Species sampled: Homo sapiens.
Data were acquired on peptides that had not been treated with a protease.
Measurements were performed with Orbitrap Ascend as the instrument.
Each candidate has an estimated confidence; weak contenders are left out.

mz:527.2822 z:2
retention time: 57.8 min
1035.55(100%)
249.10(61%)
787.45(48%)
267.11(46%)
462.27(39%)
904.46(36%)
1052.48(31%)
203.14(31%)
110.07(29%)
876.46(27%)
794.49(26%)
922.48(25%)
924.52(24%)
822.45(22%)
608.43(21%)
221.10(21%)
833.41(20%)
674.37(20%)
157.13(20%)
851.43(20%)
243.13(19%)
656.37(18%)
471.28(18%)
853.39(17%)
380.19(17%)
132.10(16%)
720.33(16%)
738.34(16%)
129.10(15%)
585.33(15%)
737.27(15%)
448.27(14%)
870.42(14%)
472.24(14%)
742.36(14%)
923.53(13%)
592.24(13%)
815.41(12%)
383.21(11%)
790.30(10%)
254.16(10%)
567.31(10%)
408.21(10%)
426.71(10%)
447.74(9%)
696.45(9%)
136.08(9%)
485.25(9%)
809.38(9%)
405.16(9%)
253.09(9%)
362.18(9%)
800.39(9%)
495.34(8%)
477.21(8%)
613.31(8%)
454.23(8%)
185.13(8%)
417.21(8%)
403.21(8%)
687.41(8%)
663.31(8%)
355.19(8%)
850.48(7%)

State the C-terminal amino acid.
Residue: leucine or isoleucine (L/I).

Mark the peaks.
- y1 +L, 132.10
- y2 +A, 203.14
- y6, 674.37
- y7 +I, 787.45
- y8 +H, 924.52
- b2 +EH, 267.11
- b3 +I, 380.19
- b6 +DDK, 738.34
- b7 +I, 851.43
- y2-H2O, 185.13
- y6-H2O, 656.37
- b2-H2O, 249.10
- b3-H2O, 362.18
- b4-H2O, 477.21
- b5-H2O, 592.24
- b6-H2O, 720.33
- b7-H2O, 833.41
- b7-H2O 2+, 417.21
- b8-H2O, 904.46
- internal IDDK, 472.24
- H immonium, 110.07

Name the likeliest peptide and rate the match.
EHIDDKIAL (secure)

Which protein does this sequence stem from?
ATPase PAAT (PAAT, Q9H8K7), residues 406 to 414.